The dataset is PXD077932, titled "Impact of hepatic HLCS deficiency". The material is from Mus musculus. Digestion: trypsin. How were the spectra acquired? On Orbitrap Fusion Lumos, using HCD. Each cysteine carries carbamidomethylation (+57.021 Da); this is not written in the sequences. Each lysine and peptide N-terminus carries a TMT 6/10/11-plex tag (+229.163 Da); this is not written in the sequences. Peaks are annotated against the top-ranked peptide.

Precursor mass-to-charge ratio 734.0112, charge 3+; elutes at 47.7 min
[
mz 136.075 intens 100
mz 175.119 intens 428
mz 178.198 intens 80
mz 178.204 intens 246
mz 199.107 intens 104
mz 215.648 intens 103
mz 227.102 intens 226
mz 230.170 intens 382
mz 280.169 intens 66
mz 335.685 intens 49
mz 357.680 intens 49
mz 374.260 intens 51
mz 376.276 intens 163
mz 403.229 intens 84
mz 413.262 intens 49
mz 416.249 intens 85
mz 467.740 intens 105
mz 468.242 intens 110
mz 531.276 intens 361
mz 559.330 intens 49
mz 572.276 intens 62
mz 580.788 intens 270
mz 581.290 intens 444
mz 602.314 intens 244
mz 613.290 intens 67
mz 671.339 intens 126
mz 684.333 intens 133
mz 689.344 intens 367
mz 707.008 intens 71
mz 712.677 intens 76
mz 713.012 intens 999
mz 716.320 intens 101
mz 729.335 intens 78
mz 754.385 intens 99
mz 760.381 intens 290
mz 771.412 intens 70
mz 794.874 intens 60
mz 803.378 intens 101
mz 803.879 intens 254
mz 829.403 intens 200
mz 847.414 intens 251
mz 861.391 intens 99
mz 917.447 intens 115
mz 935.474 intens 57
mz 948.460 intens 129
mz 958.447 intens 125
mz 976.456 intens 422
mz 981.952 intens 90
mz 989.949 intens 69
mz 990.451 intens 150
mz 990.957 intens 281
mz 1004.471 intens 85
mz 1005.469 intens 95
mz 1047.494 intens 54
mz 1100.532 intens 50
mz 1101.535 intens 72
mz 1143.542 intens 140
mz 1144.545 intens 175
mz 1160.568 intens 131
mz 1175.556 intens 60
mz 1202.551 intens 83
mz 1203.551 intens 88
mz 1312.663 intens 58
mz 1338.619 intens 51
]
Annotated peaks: 175.119 is y1; 215.648 is y3++; 559.330 is y4; 280.169 is y4++; 416.249 is b1; 531.276 is b2; 602.314 is b3; 689.344 is b4; 760.381 is b5; 847.414 is b6; 976.456 is b7; 1202.551 is b9; 413.262 is y3-NH3; 335.685 is y5-H2O++; 771.412 is y6-CH4SO; 1160.568 is y9-CH4SO; 671.339 is b4-H2O; 829.403 is b6-H2O; 958.447 is b7-H2O; 948.460 is a7; 712.677 is prec-CH4SO+++; 136.075 is Imm-Y; 230.170 is intact tag; 1203.551 is b9 iso1
Peptide matches:
* WDASASEPEYM(+15.99)EEVRR (confident, 99%)
Mods: oxidation on M11
Molecular formula: C91[13C]4H143N24[15N]O33S
Calculated monoisotopic mass: 2199.0105 Da
Error: +0.6 ppm
Source protein: Mitofusin-2 (Mfn2, Q80U63)
Position in protein: 260-275
Neutral mass: 2199.012 Da